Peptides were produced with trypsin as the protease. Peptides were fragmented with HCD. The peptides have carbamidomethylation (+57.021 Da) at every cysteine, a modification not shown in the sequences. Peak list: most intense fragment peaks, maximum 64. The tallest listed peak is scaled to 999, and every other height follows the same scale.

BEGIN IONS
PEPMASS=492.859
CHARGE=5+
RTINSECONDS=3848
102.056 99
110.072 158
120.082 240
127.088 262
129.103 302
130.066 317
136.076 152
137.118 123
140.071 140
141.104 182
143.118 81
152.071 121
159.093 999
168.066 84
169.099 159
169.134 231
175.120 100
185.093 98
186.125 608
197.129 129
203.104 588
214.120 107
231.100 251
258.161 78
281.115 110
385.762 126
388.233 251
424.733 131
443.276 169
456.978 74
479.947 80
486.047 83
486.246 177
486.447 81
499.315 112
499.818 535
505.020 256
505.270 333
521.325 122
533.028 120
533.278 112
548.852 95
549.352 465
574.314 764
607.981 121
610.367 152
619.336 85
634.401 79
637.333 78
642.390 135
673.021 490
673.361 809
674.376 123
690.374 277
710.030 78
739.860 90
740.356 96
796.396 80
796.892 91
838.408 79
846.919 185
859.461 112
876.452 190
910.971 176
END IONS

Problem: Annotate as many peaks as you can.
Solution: y1 (175.120), y3 (388.233), y4 (574.314), y6 (859.461), y11++ (739.860), y12++ (796.396), y13++ (846.919), y14++ (910.971), y16+++ (673.021), b2 (214.120), y8-H2O++ (533.278), y13-NH3++ (838.408), a2 (186.125), E immonium (102.056), H immonium (110.072), W immonium (159.093), y16+++ isotope (673.361), y11++ isotope (740.356), y12++ isotope (796.892)

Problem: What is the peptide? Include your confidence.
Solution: NVTEPVKTLEEHSHWVWNVR
Estimated confidence: 0.99
Next best: -

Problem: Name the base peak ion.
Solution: The identity of the m/z 159.093 peak is W immonium: the immonium ion of tryptophan.

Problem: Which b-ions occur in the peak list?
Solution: b2.

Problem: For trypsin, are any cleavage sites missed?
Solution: The enzyme failed to cut after K7, giving a count of 1.

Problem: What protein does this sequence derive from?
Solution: EARP and GARP complex-interacting protein 1 (EIPR1, Q53HC9), residues 260 to 279.